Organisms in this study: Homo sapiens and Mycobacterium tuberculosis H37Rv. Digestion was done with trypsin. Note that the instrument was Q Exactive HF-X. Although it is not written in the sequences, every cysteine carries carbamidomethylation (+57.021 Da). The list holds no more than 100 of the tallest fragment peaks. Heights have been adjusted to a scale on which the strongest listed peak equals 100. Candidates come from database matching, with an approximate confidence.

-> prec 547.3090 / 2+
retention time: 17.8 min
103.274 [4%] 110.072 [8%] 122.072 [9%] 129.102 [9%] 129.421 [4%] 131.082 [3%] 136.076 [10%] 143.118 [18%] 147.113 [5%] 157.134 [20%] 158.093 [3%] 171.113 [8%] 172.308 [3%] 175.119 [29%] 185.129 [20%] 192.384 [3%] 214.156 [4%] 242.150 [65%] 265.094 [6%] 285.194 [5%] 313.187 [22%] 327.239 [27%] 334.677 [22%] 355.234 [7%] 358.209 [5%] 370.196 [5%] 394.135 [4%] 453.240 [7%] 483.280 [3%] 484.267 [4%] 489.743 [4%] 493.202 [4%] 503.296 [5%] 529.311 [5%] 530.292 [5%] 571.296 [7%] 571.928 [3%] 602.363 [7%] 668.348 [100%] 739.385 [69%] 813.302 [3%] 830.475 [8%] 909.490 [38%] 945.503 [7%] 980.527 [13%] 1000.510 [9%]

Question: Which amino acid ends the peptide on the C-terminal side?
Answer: R, arginine.

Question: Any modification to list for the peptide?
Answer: No, there is none to report.

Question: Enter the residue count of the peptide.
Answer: The peptide has 11 residues.

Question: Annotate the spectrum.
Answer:
175.119,y1
484.267,y4
571.296,y5
668.348,y6
334.677,y6++
739.385,y7
370.196,y7++
909.490,y9
980.527,y10
185.129,b2
242.150,b3
355.234,b4
158.093,y1-NH3
157.134,a2
214.156,a3
327.239,a4
143.118,internal GI-CO
171.113,internal GI
313.187,internal AGIA
110.072,imm. H

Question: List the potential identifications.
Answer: IAGIAPSATHR (0.99)

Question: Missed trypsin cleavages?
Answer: No missed sites.

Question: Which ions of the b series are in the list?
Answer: b2, b3 and b4.

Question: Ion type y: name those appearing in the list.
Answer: y1, y4, y5, y6, y7, y9 and y10.

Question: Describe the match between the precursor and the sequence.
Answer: Using the theoretical m/z of 547.3093, one obtains an error of -0.5 ppm.